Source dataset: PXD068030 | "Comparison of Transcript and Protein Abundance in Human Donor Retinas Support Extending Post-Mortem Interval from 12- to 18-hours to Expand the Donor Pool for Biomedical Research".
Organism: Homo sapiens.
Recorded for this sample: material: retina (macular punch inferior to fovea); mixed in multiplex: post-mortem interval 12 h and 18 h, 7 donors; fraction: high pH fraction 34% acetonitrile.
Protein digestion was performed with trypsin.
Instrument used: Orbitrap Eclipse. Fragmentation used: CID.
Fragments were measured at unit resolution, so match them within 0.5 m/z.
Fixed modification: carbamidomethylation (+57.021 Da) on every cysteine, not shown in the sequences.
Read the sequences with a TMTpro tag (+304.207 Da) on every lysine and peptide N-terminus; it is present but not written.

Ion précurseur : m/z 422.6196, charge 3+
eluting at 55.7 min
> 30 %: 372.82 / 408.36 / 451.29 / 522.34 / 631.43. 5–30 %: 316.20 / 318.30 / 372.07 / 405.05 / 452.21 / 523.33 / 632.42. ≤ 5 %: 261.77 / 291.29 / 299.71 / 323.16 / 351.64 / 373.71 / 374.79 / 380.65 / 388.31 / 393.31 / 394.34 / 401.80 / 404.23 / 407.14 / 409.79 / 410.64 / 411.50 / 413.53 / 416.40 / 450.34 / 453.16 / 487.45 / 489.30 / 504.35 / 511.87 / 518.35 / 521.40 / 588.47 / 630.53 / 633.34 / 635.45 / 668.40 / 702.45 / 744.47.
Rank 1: AAALLAK
Match confidence: possible
Runners-up: AAAILAK [possible]
Leucine and isoleucine cannot be told apart here.
Precursor neutral mass: 1264.837 Da
Matched peaks for the first candidate:
ion	m/z
b6 2+	408.36
b5 2+	372.82
y1	451.29
y2	522.34
b4	631.43
y3 2+	318.30
y1 iso1	452.21
y2 iso1	523.33
b4 2+	316.20
b4 iso1	632.42
b3	518.35
y2 2+	261.77
y3	635.45
b5	744.47